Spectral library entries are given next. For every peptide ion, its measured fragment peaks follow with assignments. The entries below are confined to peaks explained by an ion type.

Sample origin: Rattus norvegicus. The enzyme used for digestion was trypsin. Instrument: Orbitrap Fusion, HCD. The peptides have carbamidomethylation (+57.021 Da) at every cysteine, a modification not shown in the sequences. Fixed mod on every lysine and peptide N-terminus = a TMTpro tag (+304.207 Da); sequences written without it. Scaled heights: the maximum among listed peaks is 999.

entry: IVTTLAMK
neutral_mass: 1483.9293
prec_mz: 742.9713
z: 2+
Mz: [305.214, 390.303, 418.298, 451.320, 489.372, 517.367, 582.361, 618.414, 653.398, 701.453, 719.464, 766.483, 804.552, 814.536, 832.547, 867.529, 903.584, 968.578, 1067.644]
intensity: [611, 544, 999, 701, 71, 331, 357, 162, 253, 174, 204, 100, 43, 131, 172, 76, 220, 99, 71]
ion: ["tag ion", "a1", "b1", "y1", "a2", "b2", "y2", "b3", "y3", "b4-H2O", "b4", "y4", "a5", "b5-H2O", "b5", "y5", "b6", "y6", "y7"]
Conf.: 99%